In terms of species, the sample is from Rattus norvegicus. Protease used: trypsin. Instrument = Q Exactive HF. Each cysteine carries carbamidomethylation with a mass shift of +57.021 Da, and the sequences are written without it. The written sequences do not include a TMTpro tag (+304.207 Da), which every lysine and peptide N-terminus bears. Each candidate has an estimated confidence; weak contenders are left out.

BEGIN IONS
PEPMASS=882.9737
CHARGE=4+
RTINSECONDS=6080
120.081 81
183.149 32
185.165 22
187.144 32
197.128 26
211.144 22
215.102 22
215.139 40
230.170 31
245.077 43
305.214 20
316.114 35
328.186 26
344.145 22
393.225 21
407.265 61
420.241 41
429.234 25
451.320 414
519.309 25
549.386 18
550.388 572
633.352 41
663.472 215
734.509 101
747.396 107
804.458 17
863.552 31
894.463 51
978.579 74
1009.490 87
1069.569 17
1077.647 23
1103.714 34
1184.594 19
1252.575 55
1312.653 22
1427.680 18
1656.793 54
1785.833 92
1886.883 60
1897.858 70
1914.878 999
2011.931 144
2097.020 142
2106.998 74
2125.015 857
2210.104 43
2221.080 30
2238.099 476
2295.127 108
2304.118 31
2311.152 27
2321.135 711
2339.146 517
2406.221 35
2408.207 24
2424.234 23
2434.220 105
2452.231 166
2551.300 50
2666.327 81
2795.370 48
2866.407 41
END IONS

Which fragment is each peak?
451.320 y1 +K, 550.388 y2 +V, 663.472 y3 +I, 734.509 y4 +A, 863.552 y5 +E, 978.579 y6 +D, 1077.647 y7 +V, 420.241 b1 +D, 519.309 b2 +V, 633.352 b3 +N, 747.396 b4 +N, 894.463 b5 +F, 1009.490 b6 +D, 1252.575 b8 +QD, 1656.793 b11 +FTR, 1785.833 b12 +E, 1914.878 b13 +E, 2011.931 b14 +P, 2125.015 b15 +I, 2238.099 b16 +L, 2339.146 b17 +T, 2452.231 b18 +L, 2551.300 b19 +V, 2666.327 b20 +D, 2795.370 b21 +E, 2866.407 b22 +A, 1897.858 b13-NH3, 2106.998 b15-H2O, 2221.080 b16-NH3, 2321.135 b17-H2O, 2434.220 b18-H2O, 1886.883 a13, 2097.020 a15, 2210.104 a16, 2311.152 a17, 2424.234 a18, 183.149 internal PI-CO, 187.144 internal LT-CO, 197.128 internal LT-H2O, 211.144 internal PI, 215.102 internal VD, 215.139 internal LT, 245.077 internal DE, 316.114 internal DEA, 328.186 internal LVD, 344.145 internal VDE, 429.234 internal TLVD, 120.081 imm. F, 305.214 cleaved tag

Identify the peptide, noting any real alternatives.
DVNNFDQDFTREEPILTLVDEAIVK
Confidence: 99%

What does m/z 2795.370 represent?
Peak at m/z 2795.370, assigned b21: the first 21 residues (DVNNFDQDFTREEPILTLVDE), charge 1+.

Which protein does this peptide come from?
Protein kinase C epsilon type (Prkce, P09216), residues 694 to 718.

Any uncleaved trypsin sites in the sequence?
Missed cleavage count: 1; located after R11.

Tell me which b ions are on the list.
b1, b2, b3, b4, b5, b6, b8, b11, b12, b13, b14, b15, b16, b17, b18, b19, b20, b21 and b22.